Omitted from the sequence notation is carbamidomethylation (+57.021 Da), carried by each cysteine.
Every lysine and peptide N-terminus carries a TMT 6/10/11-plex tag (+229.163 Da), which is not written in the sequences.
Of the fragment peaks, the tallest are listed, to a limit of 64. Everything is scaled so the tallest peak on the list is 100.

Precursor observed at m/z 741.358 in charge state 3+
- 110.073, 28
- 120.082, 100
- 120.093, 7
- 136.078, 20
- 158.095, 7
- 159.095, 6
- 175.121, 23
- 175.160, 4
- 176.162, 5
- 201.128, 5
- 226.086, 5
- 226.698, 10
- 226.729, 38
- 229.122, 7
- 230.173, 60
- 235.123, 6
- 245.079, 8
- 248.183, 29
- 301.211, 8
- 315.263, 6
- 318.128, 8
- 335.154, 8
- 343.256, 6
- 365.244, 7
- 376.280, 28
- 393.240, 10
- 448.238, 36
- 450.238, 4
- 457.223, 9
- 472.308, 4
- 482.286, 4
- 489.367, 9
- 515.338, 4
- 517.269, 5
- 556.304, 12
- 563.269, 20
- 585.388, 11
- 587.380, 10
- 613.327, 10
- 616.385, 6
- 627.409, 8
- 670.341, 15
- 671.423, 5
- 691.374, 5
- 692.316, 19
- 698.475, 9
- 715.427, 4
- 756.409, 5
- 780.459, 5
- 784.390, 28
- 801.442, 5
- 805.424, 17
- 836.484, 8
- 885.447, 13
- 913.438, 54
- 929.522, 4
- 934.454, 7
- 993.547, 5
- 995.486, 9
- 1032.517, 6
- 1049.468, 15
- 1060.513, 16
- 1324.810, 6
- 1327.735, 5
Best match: YYGGNEFIDEIEN[+0.9840]LCR, probability 99%
Mods: deamidation on N13; Molecular formula: C95[13C]4H145N22[15N]O33S; Bond coverage: 14 of 15; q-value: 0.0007; Order taken from the database: E10-I11
Fragment ions:
175.121,y1
335.154,y2
448.238,y3
563.269,y4
692.316,y5
934.454,y7
1049.468,y8
393.240,b1
556.304,b2
613.327,b3
670.341,b4
784.390,b5
913.438,b6
1060.513,b7
158.095,y1-NH3
318.128,y2-NH3
365.244,a1
756.409,a5
885.447,a6
1032.517,a7
201.128,ID-CO internal
229.122,ID internal
245.079,DE internal
120.082,imm F
136.078,imm Y
230.173,whole tag

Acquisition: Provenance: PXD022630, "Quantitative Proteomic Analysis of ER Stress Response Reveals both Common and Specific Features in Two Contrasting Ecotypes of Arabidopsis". Sample origin: Arabidopsis thaliana. Recorded for this sample: material: whole seedlings. The proteins had been digested by trypsin. How were the spectra acquired? On Q Exactive, using HCD.